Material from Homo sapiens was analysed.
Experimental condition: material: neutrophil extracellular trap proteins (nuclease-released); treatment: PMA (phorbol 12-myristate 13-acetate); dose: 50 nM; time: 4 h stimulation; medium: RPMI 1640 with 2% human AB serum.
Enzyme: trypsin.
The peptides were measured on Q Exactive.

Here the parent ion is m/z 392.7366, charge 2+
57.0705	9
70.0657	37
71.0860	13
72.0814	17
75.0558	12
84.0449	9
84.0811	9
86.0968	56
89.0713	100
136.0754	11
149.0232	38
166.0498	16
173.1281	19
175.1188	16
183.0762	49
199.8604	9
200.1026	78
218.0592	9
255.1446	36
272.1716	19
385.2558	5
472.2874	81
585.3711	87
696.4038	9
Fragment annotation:
- P immonium, 70.0657
- Q-NH3 immonium, 84.0449
- L/I immonium, 86.0968
- y1, 175.1188
- b2-NH3, 183.0762
- b2, 200.1026
- y2-NH3, 255.1446
- y2, 272.1716
- y3, 385.2558
- y4, 472.2874
- y5, 585.3711
- y6-NH3, 696.4038
Possible peptides:
#1 AQISLPR: high, 99%
Elemental formula: C34H61N11O10 | Mass error: -2.1 ppm | Source protein: Myeloperoxidase (MPO, P05164) | Species: Homo sapiens | Order not fixed by the main ion series: A1-Q2